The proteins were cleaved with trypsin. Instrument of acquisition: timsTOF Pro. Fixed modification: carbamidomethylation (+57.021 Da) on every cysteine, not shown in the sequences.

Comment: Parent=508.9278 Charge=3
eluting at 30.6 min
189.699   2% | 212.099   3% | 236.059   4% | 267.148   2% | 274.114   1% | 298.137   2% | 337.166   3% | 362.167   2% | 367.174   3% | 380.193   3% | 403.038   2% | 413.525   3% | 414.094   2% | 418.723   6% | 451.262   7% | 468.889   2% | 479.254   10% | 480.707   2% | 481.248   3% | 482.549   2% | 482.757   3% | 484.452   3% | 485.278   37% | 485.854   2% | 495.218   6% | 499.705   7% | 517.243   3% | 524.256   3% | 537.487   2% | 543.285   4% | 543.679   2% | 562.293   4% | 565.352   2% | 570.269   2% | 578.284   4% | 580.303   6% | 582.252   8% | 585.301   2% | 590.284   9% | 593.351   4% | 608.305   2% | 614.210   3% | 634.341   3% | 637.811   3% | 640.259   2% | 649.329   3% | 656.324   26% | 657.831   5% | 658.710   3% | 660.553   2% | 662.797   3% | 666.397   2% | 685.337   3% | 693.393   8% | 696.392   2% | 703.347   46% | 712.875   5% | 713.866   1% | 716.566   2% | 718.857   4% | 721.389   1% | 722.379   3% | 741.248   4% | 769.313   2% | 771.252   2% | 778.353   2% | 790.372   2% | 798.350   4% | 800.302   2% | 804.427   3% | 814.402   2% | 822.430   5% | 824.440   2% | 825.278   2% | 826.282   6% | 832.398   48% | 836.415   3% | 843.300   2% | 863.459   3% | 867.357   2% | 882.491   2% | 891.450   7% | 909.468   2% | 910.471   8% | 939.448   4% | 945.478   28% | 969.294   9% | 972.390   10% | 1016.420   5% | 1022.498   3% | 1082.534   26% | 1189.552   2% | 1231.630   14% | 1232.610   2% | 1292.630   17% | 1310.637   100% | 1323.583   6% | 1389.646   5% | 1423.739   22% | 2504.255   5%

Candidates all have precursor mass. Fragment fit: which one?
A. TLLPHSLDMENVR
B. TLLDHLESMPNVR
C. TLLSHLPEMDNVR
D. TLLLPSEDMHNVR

B - TLLDHLESMPNVR. Matching b and y ions: 2 for A, 11 for B, 2 for C and 3 for D.

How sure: firm
Fragment matches: 380.19 -> internal-HLE, 485.28 -> y4, 495.22 -> internal-DHLE, 562.29 -> b5-H2O, 580.30 -> b5, 590.28 -> y10-H2O++, 685.34 -> y6-H2O, 693.39 -> b6, 703.35 -> y6, 804.43 -> b7-H2O, 814.40 -> y7-H2O, 822.43 -> b7, 832.40 -> y7, 891.45 -> b8-H2O, 909.47 -> b8, 945.48 -> y8, 1022.50 -> b9-H2O, 1082.53 -> y9, 1292.63 -> y11-H2O, 1310.64 -> y11, 1423.74 -> y12